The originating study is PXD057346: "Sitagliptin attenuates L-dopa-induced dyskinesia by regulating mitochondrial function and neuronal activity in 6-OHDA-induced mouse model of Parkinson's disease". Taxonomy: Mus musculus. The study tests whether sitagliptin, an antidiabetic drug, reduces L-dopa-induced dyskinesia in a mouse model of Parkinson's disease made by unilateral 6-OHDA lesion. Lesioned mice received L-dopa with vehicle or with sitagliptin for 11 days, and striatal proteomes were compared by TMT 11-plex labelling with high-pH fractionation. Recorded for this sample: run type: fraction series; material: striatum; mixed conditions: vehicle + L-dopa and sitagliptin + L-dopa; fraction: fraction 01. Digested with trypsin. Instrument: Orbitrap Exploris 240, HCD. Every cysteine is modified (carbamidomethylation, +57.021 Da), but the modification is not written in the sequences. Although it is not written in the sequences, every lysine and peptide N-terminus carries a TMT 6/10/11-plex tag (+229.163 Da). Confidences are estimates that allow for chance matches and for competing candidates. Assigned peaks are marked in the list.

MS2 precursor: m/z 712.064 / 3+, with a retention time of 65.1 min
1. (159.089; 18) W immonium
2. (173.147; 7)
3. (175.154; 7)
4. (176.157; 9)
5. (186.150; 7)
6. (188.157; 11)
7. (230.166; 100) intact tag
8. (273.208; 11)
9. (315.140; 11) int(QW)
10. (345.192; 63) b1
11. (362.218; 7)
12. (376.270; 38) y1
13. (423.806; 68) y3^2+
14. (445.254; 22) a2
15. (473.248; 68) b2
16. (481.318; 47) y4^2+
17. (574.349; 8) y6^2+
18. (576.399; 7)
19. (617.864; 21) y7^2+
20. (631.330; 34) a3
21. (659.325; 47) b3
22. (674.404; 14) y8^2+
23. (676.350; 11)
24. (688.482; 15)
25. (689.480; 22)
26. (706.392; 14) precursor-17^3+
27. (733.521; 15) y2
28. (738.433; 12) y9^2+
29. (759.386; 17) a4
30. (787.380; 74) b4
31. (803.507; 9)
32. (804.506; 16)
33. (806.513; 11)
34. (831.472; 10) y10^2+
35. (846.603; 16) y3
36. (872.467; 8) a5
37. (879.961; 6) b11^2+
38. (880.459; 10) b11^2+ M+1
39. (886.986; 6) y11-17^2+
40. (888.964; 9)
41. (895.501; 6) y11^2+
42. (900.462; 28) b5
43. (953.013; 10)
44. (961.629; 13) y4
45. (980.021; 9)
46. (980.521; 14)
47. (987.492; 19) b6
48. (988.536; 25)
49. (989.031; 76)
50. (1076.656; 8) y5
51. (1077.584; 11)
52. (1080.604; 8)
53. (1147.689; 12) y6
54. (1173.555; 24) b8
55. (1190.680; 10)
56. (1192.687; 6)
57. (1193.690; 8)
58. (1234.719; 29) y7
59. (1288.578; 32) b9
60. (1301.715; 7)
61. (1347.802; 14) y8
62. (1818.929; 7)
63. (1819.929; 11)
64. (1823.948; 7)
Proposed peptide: N[+0.9840]QWQLSADDLKK
Chance of being right: 0.99
Lower-ranked matches: -
Intensity explained: 72%
Bonds covered: 11 of 11
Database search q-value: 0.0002
Source protein: 2',3'-cyclic-nucleotide 3'-phosphodiesterase (Cnp, P16330)
Location: 164-175